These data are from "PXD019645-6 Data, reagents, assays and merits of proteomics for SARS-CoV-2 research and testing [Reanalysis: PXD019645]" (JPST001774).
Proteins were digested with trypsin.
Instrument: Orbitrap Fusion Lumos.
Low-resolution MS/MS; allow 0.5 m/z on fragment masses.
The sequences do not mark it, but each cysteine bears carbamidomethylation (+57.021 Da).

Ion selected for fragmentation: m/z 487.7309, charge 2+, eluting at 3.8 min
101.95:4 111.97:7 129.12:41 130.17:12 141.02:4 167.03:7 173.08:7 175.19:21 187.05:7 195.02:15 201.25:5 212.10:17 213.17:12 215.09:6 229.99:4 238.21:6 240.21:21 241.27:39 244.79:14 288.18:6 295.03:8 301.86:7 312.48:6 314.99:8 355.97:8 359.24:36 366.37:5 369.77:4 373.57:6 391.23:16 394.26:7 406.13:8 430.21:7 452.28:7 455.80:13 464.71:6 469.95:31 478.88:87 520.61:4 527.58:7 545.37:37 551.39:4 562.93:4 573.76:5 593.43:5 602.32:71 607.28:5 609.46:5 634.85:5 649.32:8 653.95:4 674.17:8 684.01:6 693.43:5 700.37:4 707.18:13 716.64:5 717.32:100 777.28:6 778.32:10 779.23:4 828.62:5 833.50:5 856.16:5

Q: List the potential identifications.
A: QEDGGEALR
Assignment confidence: 0.99

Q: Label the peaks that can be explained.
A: y1 175.19; y2 288.18; y3 359.24; y4^2 244.79; y5 545.37; y6 602.32; y7 717.32; b4 430.21; y7-17 700.37; b2-18 240.21; b3-17 355.97; parent-18^2 478.88

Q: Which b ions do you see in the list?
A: b4.

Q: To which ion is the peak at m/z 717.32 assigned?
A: The annotation at m/z 717.32 is y7, which stands for the last 7 residues (DGGEALR), charge 1+.

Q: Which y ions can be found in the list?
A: y1, y2, y3, y4, y5, y6 and y7.